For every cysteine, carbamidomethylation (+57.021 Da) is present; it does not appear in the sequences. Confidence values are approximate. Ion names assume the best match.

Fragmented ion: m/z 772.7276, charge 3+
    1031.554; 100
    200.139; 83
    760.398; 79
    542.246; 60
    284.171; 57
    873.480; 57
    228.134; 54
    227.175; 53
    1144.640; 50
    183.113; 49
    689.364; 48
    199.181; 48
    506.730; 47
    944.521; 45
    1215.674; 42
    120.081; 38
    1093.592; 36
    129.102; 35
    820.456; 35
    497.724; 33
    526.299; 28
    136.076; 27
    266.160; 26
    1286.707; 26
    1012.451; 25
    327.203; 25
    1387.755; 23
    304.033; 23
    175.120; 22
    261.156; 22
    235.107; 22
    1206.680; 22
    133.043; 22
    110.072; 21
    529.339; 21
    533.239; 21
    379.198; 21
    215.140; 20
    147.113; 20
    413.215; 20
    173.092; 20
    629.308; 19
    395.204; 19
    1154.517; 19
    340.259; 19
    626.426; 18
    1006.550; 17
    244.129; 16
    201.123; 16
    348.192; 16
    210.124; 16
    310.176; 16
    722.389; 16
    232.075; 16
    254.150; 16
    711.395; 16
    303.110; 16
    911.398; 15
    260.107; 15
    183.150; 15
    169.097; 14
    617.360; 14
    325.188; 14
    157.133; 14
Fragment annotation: 147.113 = y1 +K, 284.171 = y2 +H, 413.215 = y3 +E, 526.299 = y4 +L, 689.364 = y5 +Y, 760.398 = y6 +A, 873.480 = y7 +I, 944.521 = y8 +A, 1031.554 = y9 +S, 1144.640 = y10 +L, 1215.674 = y11 +A, 1286.707 = y12 +A, 1387.755 = y13 +T, 228.134 = b2 +QV, 327.203 = b3 +V, 629.308 = b6 +CAA, 129.102 = y1-H2O, 266.160 = y2-H2O, 395.204 = y3-H2O, 210.124 = b2-H2O, 310.176 = b3-NH3, 911.398 = b10-H2O, 1012.451 = b11-H2O, 1154.517 = b13-H2O, 200.139 = a2, 173.092 = int. AT, 183.113 = int. LS-H2O, 201.123 = int. LS, 232.075 = int. CA, 235.107 = int. AY, 244.129 = int. ATA, 260.107 = int. VC, 348.192 = int. IAY, 110.072 = immonium H, 133.043 = immonium C(cam), 136.076 = immonium Y
Top candidate: QVVCAAGDGATAALSAIAYLEHK (0.99)
Formula: C100H162N28O33S
Theoretical neutral mass: 2315.1580 Da
Mass error: +1.3 ppm
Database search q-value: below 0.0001
Source protein: Thioredoxin reductase (trxB_1, A0AAI8MK11)
Residues: 289-311
Species: Helicobacter cinaedi
Observed mass: 2315.161 Da

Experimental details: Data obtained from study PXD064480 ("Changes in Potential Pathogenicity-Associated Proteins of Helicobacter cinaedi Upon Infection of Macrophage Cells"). The sample comes from Helicobacter cinaedi CCUG 18818 = ATCC BAA-847. Sample details: strain: ATCC BAA-847. Cleaved with trypsin. Analysis was carried out on Q Exactive HF.